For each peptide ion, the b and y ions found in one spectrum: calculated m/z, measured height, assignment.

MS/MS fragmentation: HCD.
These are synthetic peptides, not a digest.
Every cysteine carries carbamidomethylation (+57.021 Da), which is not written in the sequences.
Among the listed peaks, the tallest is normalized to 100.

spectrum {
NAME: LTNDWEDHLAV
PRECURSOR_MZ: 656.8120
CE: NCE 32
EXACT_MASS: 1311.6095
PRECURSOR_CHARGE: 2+
118.0863: 23 "y(1)"
189.1234: 19 "y(2)"
215.1390: 100 "b(2)"
439.2664: 31 "y(4)"
444.2089: 18 "b(4)"
506.2120: 12 "b(8)++"
554.2933: 21 "y(5)"
683.3359: 19 "y(6)"
869.4152: 55 "y(7)"
984.4421: 40 "y(8)"
1011.4166: 45 "b(8)"
1098.4851: 69 "y(9)"
1199.5327: 37 "y(10)"
}

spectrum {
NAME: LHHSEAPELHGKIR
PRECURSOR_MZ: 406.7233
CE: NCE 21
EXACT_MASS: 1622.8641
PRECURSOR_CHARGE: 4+
251.1503: 5 "b(2)"
302.6455: 22 "b(5)++"
305.6928: 8 "y(5)++"
317.1908: 35 "y(8)+++"
338.1641: 38 "b(6)++"
340.8698: 5 "y(9)+++"
362.2348: 30 "y(6)++"
384.5246: 5 "b(10)+++"
386.6905: 5 "b(7)++"
388.2092: 11 "b(3)"
412.8947: 5 "y(11)+++"
426.7561: 5 "y(7)++"
451.2118: 14 "b(8)++"
458.5810: 11 "y(12)+++"
473.3195: 19 "y(4)"
475.2825: 100 "y(8)++"
504.2673: 62 "y(13)+++"
510.8011: 41 "y(9)++"
575.3224: 3 "y(10)++"
604.2838: 8 "b(5)"
610.3784: 5 "y(5)"
618.8384: 8 "y(11)++"
675.3209: 14 "b(6)"
901.4163: 3 "b(8)"
}

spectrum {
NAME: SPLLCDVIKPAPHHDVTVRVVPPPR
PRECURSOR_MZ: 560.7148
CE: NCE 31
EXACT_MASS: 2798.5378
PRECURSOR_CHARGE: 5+
175.1190: 17 "y(1)"
185.0921: 55 "b(2)"
298.1761: 26 "b(3)"
411.2602: 5 "b(4)"
457.9334: 100 "y(12)+++"
466.2773: 19 "y(4)"
503.6197: 14 "y(13)+++"
510.8193: 5 "y(9)++"
535.9706: 60 "y(14)+++"
559.6497: 10 "y(15)+++"
560.3535: 48 "y(10)++"
565.3456: 5 "y(5)"
571.2908: 2 "b(5)"
592.0005: 100 "y(16)+++"
617.8669: 81 "y(11)++"
634.6989: 67 "y(17)+++"
646.3575: 5 "b(12)++"
664.4141: 5 "y(6)"
672.3936: 33 "y(18)+++"
686.3964: 64 "y(12)++"
705.4164: 17 "y(19)+++"
714.8870: 5 "b(13)++"
743.7587: 38 "y(20)+++"
754.9258: 17 "y(13)++"
783.4165: 7 "b(14)++"
785.3862: 10 "b(7)"
797.1022: 52 "y(21)+++"
803.4523: 26 "y(14)++"
834.7969: 17 "y(22)+++"
838.9708: 7 "y(15)++"
887.4972: 79 "y(16)++"
898.4703: 5 "b(8)"
951.5447: 10 "y(17)++"
1008.0867: 2 "y(18)++"
}

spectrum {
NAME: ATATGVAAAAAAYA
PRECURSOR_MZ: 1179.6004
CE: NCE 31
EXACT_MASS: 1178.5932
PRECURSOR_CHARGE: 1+
173.0921: 10 "b(2)"
244.1292: 11 "b(3)"
402.1983: 14 "b(5)"
501.2667: 41 "b(6)"
572.3038: 52 "b(7)"
643.3409: 89 "b(8)"
714.3781: 100 "b(9)"
785.4152: 64 "b(10)"
856.4523: 48 "b(11)"
}

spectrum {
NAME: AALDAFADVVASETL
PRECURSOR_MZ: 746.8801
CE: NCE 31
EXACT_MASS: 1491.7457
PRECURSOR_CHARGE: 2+
132.1019: 30 "y(1)"
143.0815: 16 "b(2)"
233.1496: 100 "y(2)"
256.1656: 13 "b(3)"
362.1922: 7 "y(3)"
371.1925: 21 "b(4)"
442.2296: 18 "b(5)"
449.2242: 5 "y(4)"
520.2613: 6 "y(5)"
589.2980: 16 "b(6)"
660.3351: 8 "b(7)"
775.3621: 25 "b(8)"
874.4305: 34 "b(9)"
973.4989: 18 "b(10)"
1044.5360: 4 "b(11)"
}

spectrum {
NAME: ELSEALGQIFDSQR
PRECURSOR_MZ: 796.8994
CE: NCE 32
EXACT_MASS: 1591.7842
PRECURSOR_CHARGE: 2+
175.1190: 6 "y(1)"
243.1339: 11 "b(2)"
303.1775: 3 "y(2)"
330.1660: 5 "b(3)"
390.2096: 29 "y(3)"
459.2086: 4 "b(4)"
505.2365: 14 "y(4)"
530.2457: 10 "b(5)"
643.3297: 3 "b(6)"
652.3049: 31 "y(5)"
765.3890: 26 "y(6)"
828.4098: 2 "b(8)"
893.4476: 14 "y(7)"
950.4690: 100 "y(8)"
1063.5531: 42 "y(9)"
1134.5902: 24 "y(10)"
1263.6328: 7 "y(11)"
1350.6648: 15 "y(12)"
}

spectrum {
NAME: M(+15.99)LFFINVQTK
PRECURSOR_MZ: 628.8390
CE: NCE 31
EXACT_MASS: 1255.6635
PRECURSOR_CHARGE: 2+
147.1128: 8 "y(1)"
248.1605: 11 "y(2)"
261.1267: 61 "b(2)"
376.2191: 15 "y(3)"
408.1952: 51 "b(3)"
475.2875: 14 "y(4)"
555.2635: 6 "b(4)"
589.3304: 34 "y(5)"
702.4145: 45 "y(6)"
849.4828: 70 "y(7)"
881.4590: 1 "b(7)"
996.5513: 100 "y(8)"
1109.6354: 11 "y(9)"
}

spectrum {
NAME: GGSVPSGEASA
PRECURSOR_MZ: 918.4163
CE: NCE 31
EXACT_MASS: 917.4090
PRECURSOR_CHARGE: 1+
177.0870: 1 "y(2)"
202.0822: 4 "b(3)"
248.1241: 2 "y(3)"
301.1506: 3 "b(4)"
434.1881: 2 "y(5)"
521.2202: 3 "y(6)"
618.2729: 100 "y(7)"
671.2995: 3 "b(8)"
717.3414: 3 "y(8)"
742.3366: 4 "b(9)"
829.3687: 1 "b(10)"
}

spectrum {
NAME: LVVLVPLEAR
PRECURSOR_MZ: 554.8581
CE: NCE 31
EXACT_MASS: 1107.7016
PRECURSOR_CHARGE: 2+
175.1190: 3 "y(1)"
213.1598: 61 "b(2)"
246.1561: 6 "y(2)"
293.1714: 8 "y(5)++"
312.2282: 41 "b(3)"
342.7056: 4 "y(6)++"
425.3122: 20 "b(4)"
524.3807: 3 "b(5)"
585.3355: 100 "y(5)"
684.4039: 38 "y(6)"
797.4880: 42 "y(7)"
896.5564: 58 "y(8)"
995.6248: 2 "y(9)"
}

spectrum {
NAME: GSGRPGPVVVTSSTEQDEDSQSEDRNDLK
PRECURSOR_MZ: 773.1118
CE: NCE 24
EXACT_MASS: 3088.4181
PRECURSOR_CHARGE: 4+
147.1128: 2 "y(1)"
260.1969: 18 "y(2)"
305.1588: 4 "b(7)++"
354.6930: 17 "b(8)++"
358.1833: 5 "b(4)"
404.2272: 62 "b(9)++"
453.7614: 48 "b(10)++"
489.2667: 2 "y(4)"
504.2853: 42 "b(11)++"
512.2576: 2 "b(6)"
547.8013: 7 "b(12)++"
560.2432: 1 "y(14)+++"
591.3173: 3 "b(13)++"
596.2836: 4 "y(10)++"
636.9399: 3 "y(16)+++"
641.8411: 1 "b(14)++"
645.3679: 4 "y(5)"
653.7971: 2 "y(11)++"
665.9506: 3 "y(17)+++"
694.9613: 3 "y(18)+++"
706.3624: 3 "b(15)++"
708.3787: 36 "b(8)"
718.3184: 7 "y(12)++"
728.6439: 9 "y(19)+++"
761.6667: 5 "y(20)+++"
770.3917: 1 "b(16)++"
775.8319: 14 "y(13)++"
807.4471: 81 "b(9)"
839.8612: 23 "y(14)++"
904.3824: 28 "y(15)++"
906.5156: 29 "b(10)"
954.9063: 51 "y(16)++"
976.4694: 1 "y(8)"
982.4622: 1 "y(27)+++"
998.4223: 59 "y(17)++"
1007.5632: 5 "b(11)"
1041.9384: 75 "y(18)++"
1092.4622: 100 "y(19)++"
1094.5953: 3 "b(12)"
1141.9963: 29 "y(20)++"
1191.5601: 8 "y(10)"
1282.6750: 1 "b(14)"
1435.6295: 2 "y(12)"
}

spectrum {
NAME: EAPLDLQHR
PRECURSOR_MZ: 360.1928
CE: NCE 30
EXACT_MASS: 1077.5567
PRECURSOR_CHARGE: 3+
156.5926: 6 "y(2)++"
175.1190: 37 "y(1)"
201.0870: 4 "b(2)"
220.6219: 2 "y(3)++"
277.1639: 23 "y(4)++"
312.1779: 42 "y(2)"
334.6774: 32 "y(5)++"
391.2194: 41 "y(6)++"
439.7458: 23 "y(7)++"
440.2365: 40 "y(3)"
553.3205: 49 "y(4)"
668.3475: 100 "y(5)"
781.4315: 47 "y(6)"
}

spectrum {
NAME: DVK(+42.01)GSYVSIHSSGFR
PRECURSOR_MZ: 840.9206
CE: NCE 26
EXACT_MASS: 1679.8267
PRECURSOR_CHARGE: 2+
175.1190: 4 "y(1)"
215.1026: 4 "b(2)"
379.2088: 4 "y(3)"
385.2082: 28 "b(3)"
442.2296: 9 "b(4)"
466.2408: 7 "y(4)"
529.2617: 7 "b(5)"
553.2729: 22 "y(5)"
576.7935: 3 "y(10)++"
620.3094: 4 "y(11)++"
648.8202: 12 "y(12)++"
690.3318: 41 "y(6)"
692.3250: 6 "b(6)"
733.8730: 100 "y(13)++"
783.4072: 8 "y(14)++"
791.3934: 8 "b(7)"
803.4158: 14 "y(7)"
878.4254: 3 "b(8)"
890.4479: 54 "y(8)"
989.5163: 32 "y(9)"
1128.5684: 10 "b(10)"
1152.5796: 23 "y(10)"
1215.6005: 3 "b(11)"
1239.6117: 19 "y(11)"
1296.6332: 70 "y(12)"
1466.7386: 7 "y(13)"
}

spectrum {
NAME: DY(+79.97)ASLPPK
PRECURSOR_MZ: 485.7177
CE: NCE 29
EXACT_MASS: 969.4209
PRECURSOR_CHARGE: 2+
147.1128: 6 "y(1)"
244.1656: 26 "y(2)"
341.2183: 100 "y(3)"
359.0639: 27 "b(2)"
430.1010: 15 "b(3)"
454.3024: 6 "y(4)"
517.1330: 10 "b(4)"
541.3344: 10 "y(5)"
612.3715: 28 "y(6)"
630.2171: 5 "b(5)"
855.4012: 3 "y(7)"
}

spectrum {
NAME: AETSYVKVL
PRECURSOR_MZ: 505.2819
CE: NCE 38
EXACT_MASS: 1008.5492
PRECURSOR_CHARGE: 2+
132.1019: 28 "y(1)"
201.0870: 100 "b(2)"
231.1703: 15 "y(2)"
302.1347: 10 "b(3)"
311.2021: 1 "y(5)++"
359.2653: 57 "y(3)"
458.3337: 19 "y(4)"
552.2300: 2 "b(5)"
621.3970: 8 "y(5)"
651.2985: 2 "b(6)"
708.4291: 7 "y(6)"
809.4767: 4 "y(7)"
878.4618: 2 "b(8)"
}